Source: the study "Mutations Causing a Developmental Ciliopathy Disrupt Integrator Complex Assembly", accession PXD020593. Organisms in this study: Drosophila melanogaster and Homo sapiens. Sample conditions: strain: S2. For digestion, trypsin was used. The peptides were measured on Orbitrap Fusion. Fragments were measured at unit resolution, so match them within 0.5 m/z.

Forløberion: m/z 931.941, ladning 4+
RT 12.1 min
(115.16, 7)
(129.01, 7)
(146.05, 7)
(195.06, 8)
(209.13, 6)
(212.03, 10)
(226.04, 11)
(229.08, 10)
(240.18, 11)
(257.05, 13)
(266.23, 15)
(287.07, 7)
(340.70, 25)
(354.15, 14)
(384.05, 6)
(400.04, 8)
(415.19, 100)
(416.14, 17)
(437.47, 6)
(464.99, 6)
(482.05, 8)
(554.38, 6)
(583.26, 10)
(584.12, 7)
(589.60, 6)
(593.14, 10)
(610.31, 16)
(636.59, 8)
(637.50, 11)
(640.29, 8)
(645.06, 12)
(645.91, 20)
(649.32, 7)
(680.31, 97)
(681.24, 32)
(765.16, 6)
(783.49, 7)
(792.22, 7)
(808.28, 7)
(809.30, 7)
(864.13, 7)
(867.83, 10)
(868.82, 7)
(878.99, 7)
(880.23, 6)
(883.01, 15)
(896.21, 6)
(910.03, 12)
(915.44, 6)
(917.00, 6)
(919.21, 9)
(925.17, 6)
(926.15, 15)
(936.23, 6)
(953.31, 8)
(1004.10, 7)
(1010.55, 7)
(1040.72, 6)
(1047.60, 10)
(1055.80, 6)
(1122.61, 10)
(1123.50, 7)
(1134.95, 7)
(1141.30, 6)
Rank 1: NNNGPSNTN(+0.98)GAVANNNNKPQSAQQPQQQQPPAPGNK [20%] / NNN(+0.98)GPSNTNGAVANNNNKPQSAQQPQQQQPPAPGNK [15%] / NNNGPSNTNGAVANNNNKPQSAQQPQQ(+0.98)QQPPAPGNK [5%] / NNNGPSNTNGAVANNNNKPQSAQQPQ(+0.98)QQQPPAPGNK [5%]
Neutral mass: 3723.735 Da
Assigned peaks, assuming the first: y4+ = 415.19 | y6+ = 583.26 | y7+ = 680.31 | y7++ = 340.70 | y8+ = 808.28 | b2+ = 229.08 | b4+ = 400.04 | b12+ = 1141.30 | y1-H2O+ = 129.01 | b2-NH3+ = 212.03 | b10-H2O+ = 953.31 | y4+ isotope = 416.14 | y7+ isotope = 681.24